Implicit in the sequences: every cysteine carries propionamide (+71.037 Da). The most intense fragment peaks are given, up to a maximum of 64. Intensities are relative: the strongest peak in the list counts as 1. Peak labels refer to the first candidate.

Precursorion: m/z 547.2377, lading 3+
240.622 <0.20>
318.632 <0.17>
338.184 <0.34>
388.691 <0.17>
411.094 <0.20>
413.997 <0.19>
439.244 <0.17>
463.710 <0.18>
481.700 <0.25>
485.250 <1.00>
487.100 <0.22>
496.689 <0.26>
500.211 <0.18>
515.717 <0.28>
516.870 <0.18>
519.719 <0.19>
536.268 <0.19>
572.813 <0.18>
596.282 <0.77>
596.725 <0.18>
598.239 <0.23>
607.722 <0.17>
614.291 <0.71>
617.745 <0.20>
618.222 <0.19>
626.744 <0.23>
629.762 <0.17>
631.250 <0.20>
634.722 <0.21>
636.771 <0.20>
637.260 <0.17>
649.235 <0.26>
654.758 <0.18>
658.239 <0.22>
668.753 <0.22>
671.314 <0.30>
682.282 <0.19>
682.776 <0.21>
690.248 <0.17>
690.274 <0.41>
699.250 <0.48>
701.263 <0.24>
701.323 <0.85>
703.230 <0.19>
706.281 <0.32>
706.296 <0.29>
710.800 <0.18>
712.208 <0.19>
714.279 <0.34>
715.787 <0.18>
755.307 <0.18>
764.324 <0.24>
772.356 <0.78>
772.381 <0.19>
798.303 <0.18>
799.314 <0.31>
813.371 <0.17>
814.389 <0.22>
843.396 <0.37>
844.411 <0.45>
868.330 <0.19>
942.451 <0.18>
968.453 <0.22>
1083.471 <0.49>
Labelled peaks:
338.184: y2
485.250: y3
596.282: y4-H2O
614.291: y4
649.235: y11-NH3^2
701.323: y5
714.279: y12^2
755.307: y13-NH3^2
772.356: y6
843.396: y7
868.330: b8
942.451: y8
Possible peptides:
1) IVIGM[Oxidation]DVAASEFYR + an iron(III) ion in place of three protons (+52.911 Da) (site open) - highly likely
Protein: Gamma-enolase (ENO2, P09104) | Protein's organism: Homo sapiens | Measured neutral mass: 1638.691 Da

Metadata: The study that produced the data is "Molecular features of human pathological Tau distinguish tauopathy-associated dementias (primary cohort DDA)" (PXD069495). organism=Homo sapiens. Experimental condition: material: cerebral cortex; clinical group: chronic traumatic encephalopathy; extract: sarkosyl-insoluble fraction. The proteins had been digested by trypsin. Mass spectrometer: timsTOF Pro.